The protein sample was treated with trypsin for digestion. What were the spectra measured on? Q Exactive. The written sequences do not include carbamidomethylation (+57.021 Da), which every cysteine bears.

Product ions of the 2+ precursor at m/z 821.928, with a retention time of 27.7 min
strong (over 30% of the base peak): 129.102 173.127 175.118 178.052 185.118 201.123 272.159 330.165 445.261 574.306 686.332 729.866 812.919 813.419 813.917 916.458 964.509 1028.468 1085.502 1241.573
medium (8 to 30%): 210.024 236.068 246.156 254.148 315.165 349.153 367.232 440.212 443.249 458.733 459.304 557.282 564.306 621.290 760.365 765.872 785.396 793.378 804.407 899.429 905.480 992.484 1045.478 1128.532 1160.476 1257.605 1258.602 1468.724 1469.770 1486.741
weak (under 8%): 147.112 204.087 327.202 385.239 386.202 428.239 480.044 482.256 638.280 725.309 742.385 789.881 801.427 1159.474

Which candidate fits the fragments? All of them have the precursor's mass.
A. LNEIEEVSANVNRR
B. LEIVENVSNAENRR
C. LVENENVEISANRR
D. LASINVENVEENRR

D

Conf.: 0.99
Interpreted peaks: y1 at 175.118 | y3 at 445.261 | y4 at 574.306 | y7 at 916.458 | y7(2+) at 458.733 | y10 at 1258.602 | y12(2+) at 729.866 | b3 at 272.159 | b4 at 385.239 | b13 at 1468.724 | y3-17 at 428.239 | y4-17 at 557.282 | y5-17 at 686.332 | y6-17 at 785.396 | y7-17 at 899.429 | y8-17 at 1028.468 | y10-17 at 1241.573 | y10-17(2+) at 621.290 | b3-18 at 254.148 | b4-18 at 367.232 | b5-17 at 482.256 | precursor-18(2+) at 812.919 | precursor-17(2+) at 813.419 | int SI-28 at 173.127 | int SI at 201.123 | int SIN at 315.165 | int INV at 327.202 | int ASIN at 386.202 | precursor-17(2+) isotope at 813.917